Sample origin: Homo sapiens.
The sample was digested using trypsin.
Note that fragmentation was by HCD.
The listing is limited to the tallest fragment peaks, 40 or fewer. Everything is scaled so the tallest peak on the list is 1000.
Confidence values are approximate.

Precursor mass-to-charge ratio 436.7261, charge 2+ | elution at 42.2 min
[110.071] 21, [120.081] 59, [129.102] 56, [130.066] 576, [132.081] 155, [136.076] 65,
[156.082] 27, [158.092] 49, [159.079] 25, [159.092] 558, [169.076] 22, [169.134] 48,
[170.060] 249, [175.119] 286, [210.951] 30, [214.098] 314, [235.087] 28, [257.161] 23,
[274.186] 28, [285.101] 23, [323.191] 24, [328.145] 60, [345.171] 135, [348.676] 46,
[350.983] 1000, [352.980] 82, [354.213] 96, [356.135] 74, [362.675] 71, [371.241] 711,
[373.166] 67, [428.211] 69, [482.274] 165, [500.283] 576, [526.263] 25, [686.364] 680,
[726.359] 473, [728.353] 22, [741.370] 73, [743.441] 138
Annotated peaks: 175.119 (y1 +R) | 274.186 (y2 +V) | 371.241 (y3 +P) | 500.283 (y4 +E) | 686.364 (y5 +W) | 373.166 (b2 +WW) | 158.092 (y1-NH3) | 257.161 (y2-NH3) | 354.213 (y3-NH3) | 482.274 (y4-H2O) | 345.171 (a2) | 428.211 (precursor-NH3²⁺) | 159.092 (imm. W)
Likeliest peptide: WWEPVR (prob. 99%)
Mods: none
Formula: C43H57N11O9
Precursor mass error: +4.1 ppm
Intensity explained: 48%
Bonds covered: 5 of 5
Protein match: Chromodomain-helicase-DNA-binding protein 8 (CHD8, Q9HCK8)
Organism: Homo sapiens
Residues whose order the peaks leave open: none